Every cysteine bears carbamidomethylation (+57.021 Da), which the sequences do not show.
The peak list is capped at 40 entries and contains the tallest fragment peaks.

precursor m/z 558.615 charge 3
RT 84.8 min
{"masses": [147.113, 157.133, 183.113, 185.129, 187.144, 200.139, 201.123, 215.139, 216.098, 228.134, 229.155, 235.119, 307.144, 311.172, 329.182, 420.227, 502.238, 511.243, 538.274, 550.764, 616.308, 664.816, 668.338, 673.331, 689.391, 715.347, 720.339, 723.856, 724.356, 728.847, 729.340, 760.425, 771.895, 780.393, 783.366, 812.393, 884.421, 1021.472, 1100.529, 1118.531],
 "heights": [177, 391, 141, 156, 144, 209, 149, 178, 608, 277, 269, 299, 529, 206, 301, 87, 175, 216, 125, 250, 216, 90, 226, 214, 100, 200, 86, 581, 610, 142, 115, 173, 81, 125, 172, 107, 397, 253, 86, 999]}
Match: [Carbamyl]-ALTNLPHTDFTLCK [99%]
Chemical formula: C73H116N20O23S
Cleavages seen: 12 of 13
Protein: Eukaryotic translation initiation factor 3 subunit K (EIF3K, Q9UBQ5)
Position in protein: 73-86
Precursor neutral mass: 1672.823 Da
Peaks accounted for: 1118.53 y9; 724.36 y12++ isotope; 216.10 internal TN; 723.86 y12++; 307.14 y2; 884.42 y7; 329.18 b3; 235.12 internal PH; 228.13 b2; 1021.47 y8; 550.76 y9-H2O++; 668.34 y5; 511.24 y8++; 616.31 y10++; 673.33 y11++; 200.14 a2; 311.17 b3-H2O; 715.35 y12-NH3++; 215.14 internal LT; 147.11 y1; 502.24 y8-H2O++; 783.37 y6; 187.14 internal LT-CO; 780.39 y13++; 664.82 y11-NH3++; 420.23 y3; 1100.53 y9-H2O; 771.90 y13-NH3++

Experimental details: The specimen is from Homo sapiens. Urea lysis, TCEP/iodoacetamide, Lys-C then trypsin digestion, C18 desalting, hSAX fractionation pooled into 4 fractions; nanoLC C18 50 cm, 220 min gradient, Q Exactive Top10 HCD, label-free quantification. Recorded for this sample: strain: NB4; material: cells; medium: RPMI-1640; method: label-free nanoLC-MS/MS, Q Exactive, Top10 HCD. enzyme=trypsin. Fragmentation used: HCD.